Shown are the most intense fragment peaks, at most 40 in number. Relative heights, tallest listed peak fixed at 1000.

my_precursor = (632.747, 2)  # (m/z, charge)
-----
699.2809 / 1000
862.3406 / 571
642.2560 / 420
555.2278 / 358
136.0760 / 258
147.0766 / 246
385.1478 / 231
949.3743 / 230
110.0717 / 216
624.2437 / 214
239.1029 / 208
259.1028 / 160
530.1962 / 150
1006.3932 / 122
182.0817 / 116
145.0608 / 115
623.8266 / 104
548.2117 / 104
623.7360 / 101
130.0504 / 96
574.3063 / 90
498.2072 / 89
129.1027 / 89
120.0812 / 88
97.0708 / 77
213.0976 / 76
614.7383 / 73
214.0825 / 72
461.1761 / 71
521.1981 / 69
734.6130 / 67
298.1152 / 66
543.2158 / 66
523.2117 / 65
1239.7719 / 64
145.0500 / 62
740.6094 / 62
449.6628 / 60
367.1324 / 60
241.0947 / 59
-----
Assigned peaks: 213.0976 [y2 +HG], 498.2072 [y7], 555.2278 [y8 +G], 642.2560 [y9 +S], 699.2809 [y10 +G], 862.3406 [y11 +Y], 949.3743 [y12 +S], 1006.3932 [y13 +G], 145.0608 [b2 +GS], 259.1028 [b4 +GG], 523.2117 [y14-H2O^2], 241.0947 [b4-H2O], 298.1152 [b5-H2O], 385.1478 [b6-H2O], 548.2117 [b7-H2O], 623.7360 [prec-H2O^2], 624.2437 [prec-NH3^2], 110.0717 [H immonium], 136.0760 [Y immonium]
Suggested sequence: GSGGGSYGSGGGGGGHG
Estimated probability: 90%
Alternatives: -
Mods: none
Molecular formula: C48H69N19O22
Explained intensity: 69%
Bond coverage: 9 of 16
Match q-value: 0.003
Protein match: Keratin, type II cytoskeletal 1 (KRT1, P04264)
Location: 560-576
Neutral mass: 1263.479 Da

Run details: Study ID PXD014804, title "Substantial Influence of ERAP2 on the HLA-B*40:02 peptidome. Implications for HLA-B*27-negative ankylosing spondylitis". Biological source: Homo sapiens. The study asks how the aminopeptidase ERAP2 shapes the peptide repertoire presented by HLA-B*40:02, an MHC class I allele linked to ankylosing spondylitis. HLA-B*40:02-bound peptides from wild-type and CRISPR ERAP2-knockout C1R-B*40:02 transfectant cells were compared by label-free quantitative LC-MS/MS, with three independent preparations per cell line. Experimental condition: strain: HMy2.C1R transfected with HLA-B*40:02; material: B lymphoblastoid cells; extract: HLA class I-bound peptides (W6/32 immunoaffinity, acid elution). The peptides were analyzed without enzymatic digestion. Fragmentation was carried out by HCD, with Q Exactive as the instrument.